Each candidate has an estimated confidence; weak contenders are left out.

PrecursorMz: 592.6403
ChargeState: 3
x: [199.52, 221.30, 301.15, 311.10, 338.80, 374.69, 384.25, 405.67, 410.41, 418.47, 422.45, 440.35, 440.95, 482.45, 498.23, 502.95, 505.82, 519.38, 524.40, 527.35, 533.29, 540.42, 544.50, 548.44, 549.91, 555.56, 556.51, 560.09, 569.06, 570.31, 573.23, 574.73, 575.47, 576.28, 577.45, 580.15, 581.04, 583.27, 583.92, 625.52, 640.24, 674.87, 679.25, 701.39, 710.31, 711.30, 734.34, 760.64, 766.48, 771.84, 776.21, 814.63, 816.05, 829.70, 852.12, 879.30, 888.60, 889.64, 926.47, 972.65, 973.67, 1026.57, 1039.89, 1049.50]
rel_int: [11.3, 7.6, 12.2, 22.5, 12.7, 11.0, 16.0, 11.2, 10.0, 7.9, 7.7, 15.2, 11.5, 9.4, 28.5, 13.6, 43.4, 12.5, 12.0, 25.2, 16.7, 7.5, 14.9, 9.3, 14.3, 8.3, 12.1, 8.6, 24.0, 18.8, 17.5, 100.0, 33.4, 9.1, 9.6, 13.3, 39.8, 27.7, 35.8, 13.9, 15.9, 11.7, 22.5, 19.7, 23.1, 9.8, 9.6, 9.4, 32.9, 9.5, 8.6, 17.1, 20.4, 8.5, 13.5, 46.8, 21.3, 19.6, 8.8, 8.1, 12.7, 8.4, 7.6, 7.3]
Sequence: AGEVAVLASVLSDSQDSK
How sure: probable, 90%
Other contenders: n/a
Modifications: none; Elemental formula: C74H126N20O30; Monoisotopic mass: 1774.8949 Da; Matched intensity: 28%
Ions assigned:
440.35 → y8 2+ or b10-H2O 2+
505.82 → b11 2+
527.35 → b6
533.29 → y10 2+
540.42 → b12-H2O 2+
569.06 → y11 2+
625.52 → y12 2+
640.24 → b7
674.87 → y13 2+
679.25 → y6
710.31 → y14 2+
766.48 → y7
771.84 → b16 2+
879.30 → y8

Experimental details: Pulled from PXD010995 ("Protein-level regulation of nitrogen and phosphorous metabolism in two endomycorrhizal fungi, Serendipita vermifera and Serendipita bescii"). Source organism: Serendipita vermifera MAFF 305830. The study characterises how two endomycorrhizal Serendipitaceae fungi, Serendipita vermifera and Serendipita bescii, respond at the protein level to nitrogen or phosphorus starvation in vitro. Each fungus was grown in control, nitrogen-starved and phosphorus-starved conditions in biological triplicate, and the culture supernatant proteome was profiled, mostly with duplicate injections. Recorded for this sample: method: 2D LC-MS/MS, LTQ Orbitrap. Proteolysis: trypsin. Fragment tolerance: 0.5 m/z.